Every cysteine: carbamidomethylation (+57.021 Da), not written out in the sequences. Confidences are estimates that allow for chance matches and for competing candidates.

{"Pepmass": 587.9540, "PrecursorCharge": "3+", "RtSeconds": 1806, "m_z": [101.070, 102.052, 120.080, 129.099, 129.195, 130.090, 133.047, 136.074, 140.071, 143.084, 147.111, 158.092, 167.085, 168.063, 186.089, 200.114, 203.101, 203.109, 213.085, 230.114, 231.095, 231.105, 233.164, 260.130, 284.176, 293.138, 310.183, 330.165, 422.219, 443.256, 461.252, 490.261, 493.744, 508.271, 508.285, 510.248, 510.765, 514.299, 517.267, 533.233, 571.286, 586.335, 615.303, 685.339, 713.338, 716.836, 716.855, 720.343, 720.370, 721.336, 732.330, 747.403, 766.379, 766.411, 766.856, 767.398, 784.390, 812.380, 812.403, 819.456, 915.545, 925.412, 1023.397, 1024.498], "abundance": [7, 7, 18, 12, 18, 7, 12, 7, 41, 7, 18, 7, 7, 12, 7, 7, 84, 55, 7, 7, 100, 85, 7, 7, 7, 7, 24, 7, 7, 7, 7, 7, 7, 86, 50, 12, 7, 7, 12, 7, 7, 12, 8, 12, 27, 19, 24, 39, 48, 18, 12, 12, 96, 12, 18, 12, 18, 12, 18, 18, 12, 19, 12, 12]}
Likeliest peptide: TEVGFSQGHVPDPTYK 0.99
Modifications: none; Share of listed intensity explained: 50%; Bonds covered: 8 of 15; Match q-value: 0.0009
Fragment ions: Imm-Q = 101.070, Imm-E = 102.052, Imm-F = 120.080, y1-H2O = 129.099, y1-NH3 = 130.090, Imm-Y = 136.074, y1 = 147.111, int. QG-CO = 158.092, int. QG = 186.089, a2 = 203.101, b2-H2O = 213.085, b2 = 231.095, y2 = 310.183, b3 = 330.165, int. QGHV = 422.219, y4-H2O = 490.261, y4 = 508.271, y10²⁺ = 571.286, y13²⁺ = 716.855, y6 = 720.343, y6 isotope = 721.336, b7-NH3 = 732.330, y14²⁺ = 766.379, y7 = 819.456, b9-H2O = 925.412, b10-H2O = 1024.498

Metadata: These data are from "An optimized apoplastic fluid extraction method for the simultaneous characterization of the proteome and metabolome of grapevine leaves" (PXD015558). The analysed material came from Vitis vinifera. Experimental condition: material: leaf apoplastic fluid; extract: apoplastic proteins, methanol/ammonium acetate precipitated, in-gel trypsin digest. The protease used was trypsin. Spectra were acquired on TripleTOF 6600.